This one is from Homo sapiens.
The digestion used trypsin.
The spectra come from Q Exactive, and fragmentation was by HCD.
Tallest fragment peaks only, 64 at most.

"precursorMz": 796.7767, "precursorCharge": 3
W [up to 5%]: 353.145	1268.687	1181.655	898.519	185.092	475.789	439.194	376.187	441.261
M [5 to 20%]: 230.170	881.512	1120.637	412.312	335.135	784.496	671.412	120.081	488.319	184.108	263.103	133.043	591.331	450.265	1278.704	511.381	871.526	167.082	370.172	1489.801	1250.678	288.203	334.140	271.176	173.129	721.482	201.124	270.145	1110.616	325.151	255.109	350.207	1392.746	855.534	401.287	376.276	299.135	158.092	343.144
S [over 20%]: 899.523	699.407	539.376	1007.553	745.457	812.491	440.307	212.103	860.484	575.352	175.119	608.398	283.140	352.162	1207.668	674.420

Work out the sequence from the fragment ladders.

The precursor at m/z 796.7767 with charge 3+ has a neutral mass of 2387.308 Da.

y series, reading in from the C-terminus, initial value water plus a proton (19.018):
y1 175.119: +156.101 = R
y2 288.203: +113.084 = L/I
y3 401.287: +113.084 = L/I
y4 488.319: +87.032 = S
y5 575.352: +87.033 = S
y6 674.420: +99.068 = V
y7 745.457: +71.037 = A
y8 860.484: +115.027 = D
y9 1007.553: +147.069 = F
y10 1120.637: +113.084 = L/I
y11 1207.668: +87.031 = S
y12 1278.704: +71.036 = A
y13 1392.746: +114.042 = N
y14 1489.801: +97.055 = P
From the final y ion to the whole peptide (MH+): 898.51 = a stretch of undetermined residues

Beginning at a proton (1.007), read the b ions from the N-terminus:
b2 440.307: +439.300 = a gap that fits L/I + P, after taking off the terminal +229.16 (order open)
b3 539.376: +99.069 = V
b4 699.407: +160.031 = C(+57.02)
b5 812.491: +113.084 = L/I
b6 899.523: +87.032 = S
b8 1110.616: +211.093 = a gap that fits N + P (order open)
b9 1181.655: +71.039 = A
b10 1268.687: +87.032 = S

Combined: <gap 439.300>VC[Carbamidomethyl]LSPNASLFDAVSSLLR. These steps give only the mass of each gap. L stands for leucine or isoleucine, which have the same mass.

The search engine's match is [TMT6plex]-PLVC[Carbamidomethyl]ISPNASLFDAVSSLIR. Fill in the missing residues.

[TMT6plex]-PL weighs 439.300, for the gap of 439.300.
Total: 2387.309 Da calculated, 2387.308 Da from the precursor.

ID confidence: 99%
Labelled peaks:
b6	899.52
b4	699.41
b3	539.38
y9	1007.55
y7	745.46
b5	812.49
b2	440.31
PN internal	212.10
y8	860.48
y5	575.35
y1	175.12
PNA internal	283.14
y11	1207.67
y6	674.42
whole tag	230.17
b6-H2O	881.51
y10	1120.64
a2	412.31
a5	784.50
a4	671.41
immonium F	120.08
y4	488.32
PN-CO internal	184.11
FD internal	263.10
immonium C(cam)	133.04
y12	1278.70
a3	511.38
a6	871.53
SP-H2O internal	167.08
SPNA internal	370.17
y14	1489.80
b10-H2O	1250.68
y2	288.20
FDA internal	334.14
y2-NH3	271.18
IS-CO internal	173.13
IS internal	201.12
b8	1110.62
y13	1392.75
y3	401.29
SPN internal	299.14
y1-NH3	158.09
b10	1268.69
b9	1181.66
SP internal	185.09
LFD internal	376.19